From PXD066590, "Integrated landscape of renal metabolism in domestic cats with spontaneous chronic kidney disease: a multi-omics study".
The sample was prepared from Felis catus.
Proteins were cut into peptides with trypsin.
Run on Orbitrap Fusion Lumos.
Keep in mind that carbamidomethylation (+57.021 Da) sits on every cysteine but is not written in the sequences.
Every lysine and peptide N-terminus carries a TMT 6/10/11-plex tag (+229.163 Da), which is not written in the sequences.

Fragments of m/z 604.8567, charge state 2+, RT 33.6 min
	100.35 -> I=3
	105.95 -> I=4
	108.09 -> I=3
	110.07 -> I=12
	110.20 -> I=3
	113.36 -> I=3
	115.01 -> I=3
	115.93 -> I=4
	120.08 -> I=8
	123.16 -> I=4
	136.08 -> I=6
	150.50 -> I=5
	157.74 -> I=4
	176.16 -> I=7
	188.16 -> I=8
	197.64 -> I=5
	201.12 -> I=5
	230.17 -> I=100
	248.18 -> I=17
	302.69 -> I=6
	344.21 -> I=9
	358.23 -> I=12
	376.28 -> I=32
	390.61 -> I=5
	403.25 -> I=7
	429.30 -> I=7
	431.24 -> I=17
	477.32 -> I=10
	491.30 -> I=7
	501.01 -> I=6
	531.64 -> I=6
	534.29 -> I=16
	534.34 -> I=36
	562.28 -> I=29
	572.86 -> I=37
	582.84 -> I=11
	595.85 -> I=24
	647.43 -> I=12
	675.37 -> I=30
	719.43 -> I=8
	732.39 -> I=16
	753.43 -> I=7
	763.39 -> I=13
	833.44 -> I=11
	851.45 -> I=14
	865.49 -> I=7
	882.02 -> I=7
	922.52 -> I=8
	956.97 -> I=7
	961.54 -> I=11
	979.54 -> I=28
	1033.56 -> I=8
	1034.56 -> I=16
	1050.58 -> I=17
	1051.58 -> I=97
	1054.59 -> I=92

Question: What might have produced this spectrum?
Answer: GGSMLGTK
Certainty: 99%
Not ruled out: none close

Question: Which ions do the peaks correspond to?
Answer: tag ion at 230.17, b2 at 344.21, y1 at 376.28, a3 at 403.25, b3 at 431.24, y2 at 477.32, a4 at 534.29, y3 at 534.34, b4 at 562.28, precursor-18(2+) at 595.85, y4 at 647.43, b5 at 675.37, b6 at 732.39, b7 at 833.44, y6 at 865.49, y7 at 922.52

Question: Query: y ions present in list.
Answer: y1, y2, y3, y4, y6 and y7.

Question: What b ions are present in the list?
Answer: b2, b3, b4, b5, b6 and b7.